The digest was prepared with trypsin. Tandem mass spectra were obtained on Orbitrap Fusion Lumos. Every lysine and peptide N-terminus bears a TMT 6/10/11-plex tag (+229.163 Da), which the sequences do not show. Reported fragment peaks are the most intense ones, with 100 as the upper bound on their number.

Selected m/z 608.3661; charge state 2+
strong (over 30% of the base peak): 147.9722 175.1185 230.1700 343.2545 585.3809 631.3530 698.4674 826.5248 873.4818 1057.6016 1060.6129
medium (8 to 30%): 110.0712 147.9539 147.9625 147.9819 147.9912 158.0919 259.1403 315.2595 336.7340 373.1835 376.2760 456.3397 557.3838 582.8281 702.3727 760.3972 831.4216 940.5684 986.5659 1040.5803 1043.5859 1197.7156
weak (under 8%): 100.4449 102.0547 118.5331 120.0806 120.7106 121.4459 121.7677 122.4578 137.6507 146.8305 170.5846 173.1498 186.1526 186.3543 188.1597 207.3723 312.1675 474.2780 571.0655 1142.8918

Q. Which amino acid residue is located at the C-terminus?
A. R, that is, arginine.

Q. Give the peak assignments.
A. 175.12 [y1 +R], 631.35 [y5], 760.40 [y6 +E], 873.48 [y7 +L], 343.25 [b1 +L], 456.34 [b2 +L], 585.38 [b3 +E], 698.47 [b4 +L], 826.52 [b5 +Q], 940.57 [b6 +N], 158.09 [y1-NH3], 259.14 [y2-NH3], 373.18 [y3-NH3], 315.26 [a1], 557.38 [a3], 102.05 [E immonium], 230.17 [tag ion]

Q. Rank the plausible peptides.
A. LLELQNTR (99%)

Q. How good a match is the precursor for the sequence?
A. m/z (calc) = 608.3666; error = -0.8 ppm.

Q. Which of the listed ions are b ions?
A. b1, b2, b3, b4, b5 and b6.

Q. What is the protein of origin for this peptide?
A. Threonine--tRNA ligase, mitochondrial (TARS2, A0A8I3P4R1), residues 703 to 710.

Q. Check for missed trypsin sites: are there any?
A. It has none.